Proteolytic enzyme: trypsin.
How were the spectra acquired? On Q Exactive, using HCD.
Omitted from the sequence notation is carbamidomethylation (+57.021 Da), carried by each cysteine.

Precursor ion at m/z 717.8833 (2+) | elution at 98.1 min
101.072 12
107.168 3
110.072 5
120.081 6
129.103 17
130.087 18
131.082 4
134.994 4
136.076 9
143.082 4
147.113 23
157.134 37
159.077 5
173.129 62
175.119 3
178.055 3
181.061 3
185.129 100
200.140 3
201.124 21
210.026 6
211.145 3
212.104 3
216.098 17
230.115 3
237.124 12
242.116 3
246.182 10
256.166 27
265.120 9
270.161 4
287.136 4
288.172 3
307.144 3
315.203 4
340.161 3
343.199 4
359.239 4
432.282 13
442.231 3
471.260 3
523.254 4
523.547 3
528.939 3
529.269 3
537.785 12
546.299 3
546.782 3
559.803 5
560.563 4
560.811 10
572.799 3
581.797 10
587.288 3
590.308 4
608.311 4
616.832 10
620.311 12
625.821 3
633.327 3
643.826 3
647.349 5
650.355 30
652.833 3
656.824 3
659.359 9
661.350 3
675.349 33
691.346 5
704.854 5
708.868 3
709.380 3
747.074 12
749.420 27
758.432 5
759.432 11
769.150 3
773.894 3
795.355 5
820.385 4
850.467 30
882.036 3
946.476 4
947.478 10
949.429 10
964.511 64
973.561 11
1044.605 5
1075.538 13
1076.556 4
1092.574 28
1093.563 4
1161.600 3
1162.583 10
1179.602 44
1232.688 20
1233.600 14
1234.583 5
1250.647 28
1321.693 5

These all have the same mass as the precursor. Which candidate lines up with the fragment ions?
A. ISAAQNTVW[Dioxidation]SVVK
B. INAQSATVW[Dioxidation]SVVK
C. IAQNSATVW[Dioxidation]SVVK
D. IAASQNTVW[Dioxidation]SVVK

IAASQNTVW[Dioxidation]SVVK, choice D.

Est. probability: 90%
Matched peaks:
immonium Q	101.072
y1-18	129.103
y1-17	130.087
internal AS-28	131.082
internal AA	143.082
y1	147.113
a2	157.134
internal AS	159.077
internal TV-28	173.129
b2	185.129
internal TV	201.124
internal AAS-18	212.104
internal SQ	216.098
internal AAS	230.115
y2	246.182
b3	256.166
internal ASQ	287.136
a4	315.203
b4	343.199
y4	432.282
b5	471.260
y9-18^2	537.785
y9^2	546.782
y10-17^2	581.797
y10^2	590.308
y11^2	625.821
y5-17	633.327
y5	650.355
y12-17^2	652.833
y12^2	661.350
p-18^2	708.868
p-17^2	709.380
y6	749.420
y7	850.467
y8-17	947.478
y8	964.511
y9-17	1075.538
y9	1092.574
y10-18	1161.600
y10-17	1162.583
y10	1179.602
y11-17	1233.600
y11	1250.647
y12	1321.693